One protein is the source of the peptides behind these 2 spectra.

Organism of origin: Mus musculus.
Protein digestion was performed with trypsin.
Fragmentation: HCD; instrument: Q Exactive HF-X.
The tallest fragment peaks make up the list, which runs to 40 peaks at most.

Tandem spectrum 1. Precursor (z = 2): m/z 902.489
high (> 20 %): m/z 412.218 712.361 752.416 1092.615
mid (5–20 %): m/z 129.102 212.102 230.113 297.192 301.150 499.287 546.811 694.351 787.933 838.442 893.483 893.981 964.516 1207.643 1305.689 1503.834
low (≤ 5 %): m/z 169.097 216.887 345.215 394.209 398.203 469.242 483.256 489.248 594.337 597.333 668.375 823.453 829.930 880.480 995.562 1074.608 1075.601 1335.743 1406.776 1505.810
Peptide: ASAAPAKDPPARTAPGPTK - firm, 99%
Matched peaks: 1092.615 [y(11)], 712.361 [b(8)], 752.416 [y(15)²⁺], 412.218 [internal PAKD], 297.192 [internal PAK], 499.287 [y(5)], 212.102 [b(3)-H2O], 1207.643 [y(12)], 1503.834 [y(15)], 230.113 [b(3)], 546.811 [y(11)²⁺], 129.102 [y(1)-H2O], 893.981 [parent-NH3²⁺], 301.150 [b(4)], 1305.689 [b(14)], 694.351 [b(8)-H2O], 893.483 [parent-H2O²⁺], 787.933 [y(16)²⁺], 668.375 [y(13)²⁺], 1074.608 [y(11)-H2O], 1335.743 [y(13)], 995.562 [y(10)], 345.215 [y(3)], 469.242 [b(6)], 169.097 [internal AP], 1406.776 [y(14)], 823.453 [y(17)²⁺], 398.203 [b(5)], 597.333 [b(7)], 594.337 [internal PPARTA]

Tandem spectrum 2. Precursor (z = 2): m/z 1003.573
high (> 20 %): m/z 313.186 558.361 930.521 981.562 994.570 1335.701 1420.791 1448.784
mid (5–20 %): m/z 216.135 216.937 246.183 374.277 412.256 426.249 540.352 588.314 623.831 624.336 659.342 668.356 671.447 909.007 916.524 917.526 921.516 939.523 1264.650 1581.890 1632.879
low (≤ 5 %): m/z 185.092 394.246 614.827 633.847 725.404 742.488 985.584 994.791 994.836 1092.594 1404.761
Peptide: ATPRPTPVNSATAALPSKVK - firm, 99%
Matched peaks: 1448.784 [b(15)], 558.361 [y(5)], 313.186 [internal PSK], 930.521 [b(19)²⁺], 994.570 [parent-H2O²⁺], 1335.701 [b(14)], 1420.791 [a(15)], 412.256 [internal PSKV], 624.336 [b(6)], 671.447 [y(6)], 623.831 [b(13)-H2O²⁺], 668.356 [b(14)²⁺], 921.516 [b(19)-H2O²⁺], 909.007 [y(18)-NH3²⁺], 588.314 [b(12)-H2O²⁺], 374.277 [y(3)], 917.526 [y(18)²⁺], 1264.650 [b(13)], 1632.879 [b(17)], 426.249 [b(4)], 659.342 [b(14)-H2O²⁺], 540.352 [y(5)-H2O], 246.183 [y(2)], 216.135 [internal SK], 1092.594 [b(11)], 185.092 [internal PS], 742.488 [y(7)]

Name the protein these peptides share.
Treacle protein (Tcof1, O08784).

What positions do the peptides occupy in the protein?
ATPRPTPVNSATAALPSKVK (103-122), ASAAPAKDPPARTAPGPTK (223-241).

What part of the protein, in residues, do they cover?
The peptides cover 39 of the 1320 residues, i.e. 3%.